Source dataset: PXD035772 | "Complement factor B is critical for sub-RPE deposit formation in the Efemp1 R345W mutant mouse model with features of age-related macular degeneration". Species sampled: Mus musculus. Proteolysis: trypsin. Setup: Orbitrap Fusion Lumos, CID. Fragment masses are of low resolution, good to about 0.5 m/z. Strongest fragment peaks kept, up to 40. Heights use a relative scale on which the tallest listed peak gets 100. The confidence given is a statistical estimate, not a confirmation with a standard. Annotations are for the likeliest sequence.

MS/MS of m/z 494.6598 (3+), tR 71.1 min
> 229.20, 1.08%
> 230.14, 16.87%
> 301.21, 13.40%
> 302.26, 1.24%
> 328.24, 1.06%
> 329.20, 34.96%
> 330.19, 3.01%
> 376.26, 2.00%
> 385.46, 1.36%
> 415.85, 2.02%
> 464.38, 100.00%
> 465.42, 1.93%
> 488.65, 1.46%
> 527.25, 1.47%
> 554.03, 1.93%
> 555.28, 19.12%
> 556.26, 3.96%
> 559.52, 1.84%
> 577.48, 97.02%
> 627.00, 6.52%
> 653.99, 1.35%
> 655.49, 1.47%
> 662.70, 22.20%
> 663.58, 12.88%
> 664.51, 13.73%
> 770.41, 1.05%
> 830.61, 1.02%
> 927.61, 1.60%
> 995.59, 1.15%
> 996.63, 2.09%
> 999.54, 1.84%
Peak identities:
301.21 → a1
329.20 → b1
376.26 → y1
415.85 → y3++
464.38 → y4++
555.28 → b3
556.26 → b3 M+1
577.48 → y6++
927.61 → y4
What it could be:
- [TMT6plex]-VPEPPK[TMT6plex]K[TMT6plex]: 0.95
PTMs: a TMT 6/10/11-plex tag on the N-terminus, a TMT 6/10/11-plex tag on K6 and a TMT 6/10/11-plex tag on K7; Chemical formula: C61[13C]12H123N12[15N]3O16; Calculated monoisotopic mass: 1480.9586 Da; Precursor mass error: -0.7 ppm; Intensity explained: 74%; Bonds covered: 4 of 6; From protein: Titin (Ttn, A2ASS6); Organism: Mus musculus; Measured neutral mass: 1480.958 Da; Order taken from the database: P2-E3, P5-K6